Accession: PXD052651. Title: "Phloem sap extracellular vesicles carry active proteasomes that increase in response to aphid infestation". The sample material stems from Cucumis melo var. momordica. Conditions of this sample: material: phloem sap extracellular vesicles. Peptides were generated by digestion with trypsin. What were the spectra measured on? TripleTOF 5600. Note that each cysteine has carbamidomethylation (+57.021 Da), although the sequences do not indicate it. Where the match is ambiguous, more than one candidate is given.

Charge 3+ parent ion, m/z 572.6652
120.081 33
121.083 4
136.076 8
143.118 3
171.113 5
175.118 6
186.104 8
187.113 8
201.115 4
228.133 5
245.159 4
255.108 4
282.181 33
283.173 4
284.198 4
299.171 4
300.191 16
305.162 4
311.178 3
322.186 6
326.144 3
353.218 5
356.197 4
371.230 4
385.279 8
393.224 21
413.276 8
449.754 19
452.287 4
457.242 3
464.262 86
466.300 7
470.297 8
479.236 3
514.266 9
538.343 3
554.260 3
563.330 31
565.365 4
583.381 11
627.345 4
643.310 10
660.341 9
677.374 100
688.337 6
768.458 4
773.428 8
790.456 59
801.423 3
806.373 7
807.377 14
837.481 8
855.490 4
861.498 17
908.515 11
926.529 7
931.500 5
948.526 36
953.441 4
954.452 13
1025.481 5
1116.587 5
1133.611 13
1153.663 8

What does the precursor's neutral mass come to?
1714.974 Da, from (m/z − 1.00728) × 3.

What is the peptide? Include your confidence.
VSLIGLGQSALNVAAFR
Posterior probability: 99%
Lower-ranked matches: n/a

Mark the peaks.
[(120.08, "Imm-F"), (121.08, "Imm-F 13C"), (143.12, "internal IG-CO"), (171.11, "internal IG"), (175.12, "y1"), (228.13, "internal LN"), (282.18, "b3-H2O"), (284.20, "internal LIG"), (299.17, "internal LGQ"), (300.19, "b3"), (305.16, "y2-NH3"), (322.19, "y2"), (371.23, "internal SLIG"), (385.28, "a4"), (393.22, "y3"), (413.28, "b4"), (452.29, "b5-H2O"), (464.26, "y4"), (470.30, "b5"), (563.33, "y5"), (565.37, "b6-H2O"), (583.38, "b6"), (660.34, "y6-NH3"), (677.37, "y6"), (768.46, "b8"), (773.43, "y7-NH3"), (790.46, "y7"), (837.48, "b9-H2O"), (855.49, "b9"), (861.50, "y8"), (908.52, "b10-H2O"), (926.53, "b10"), (931.50, "y9-NH3"), (948.53, "y9"), (1116.59, "y11-NH3"), (1133.61, "y11"), (1153.66, "b12")]

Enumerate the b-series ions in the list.
b3, b4, b5, b6, b8, b9, b10 and b12.

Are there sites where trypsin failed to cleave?
None.